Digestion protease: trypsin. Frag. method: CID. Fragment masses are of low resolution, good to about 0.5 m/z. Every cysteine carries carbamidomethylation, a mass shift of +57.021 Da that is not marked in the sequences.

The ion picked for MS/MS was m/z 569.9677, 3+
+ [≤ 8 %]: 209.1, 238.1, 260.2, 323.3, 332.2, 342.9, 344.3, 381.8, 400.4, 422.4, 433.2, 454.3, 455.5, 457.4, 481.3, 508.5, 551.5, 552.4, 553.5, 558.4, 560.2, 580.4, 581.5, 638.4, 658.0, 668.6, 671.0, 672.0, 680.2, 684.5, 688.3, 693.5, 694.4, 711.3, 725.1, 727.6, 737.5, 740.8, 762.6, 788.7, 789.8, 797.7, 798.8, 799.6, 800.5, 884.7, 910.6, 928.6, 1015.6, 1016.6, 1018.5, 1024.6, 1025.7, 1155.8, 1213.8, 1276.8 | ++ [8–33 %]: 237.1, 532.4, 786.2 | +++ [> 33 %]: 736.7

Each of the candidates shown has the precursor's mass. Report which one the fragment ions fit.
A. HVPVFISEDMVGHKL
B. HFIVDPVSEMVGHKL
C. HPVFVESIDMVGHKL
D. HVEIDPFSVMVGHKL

HVPVFISEDMVGHKL, option A. Matched b and y fragment ions: 22 for A, 10 for B, 17 for C and 13 for D.

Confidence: confident, 99%
Peak identities: y(4) 454.3 | y(5) 553.5 | y(6) 684.5 | y(6)^2 342.9 | y(7) 799.6 | y(7)^2 400.4 | y(9) 1015.6 | y(9)^2 508.5 | y(13)^2 736.7 | y(14)^2 786.2 | b(2) 237.1 | b(5) 580.4 | b(6) 693.5 | b(9) 1024.6 | b(13)^2 725.1 | y(13)-H2O^2 727.6 | a(2) 209.1 | a(5) 552.4 | y(4)+i 455.5 | b(5)+i 581.5 | b(6)+i 694.4 | y(7)+i 800.5 | y(9)+i 1016.6 | b(9)+i 1025.7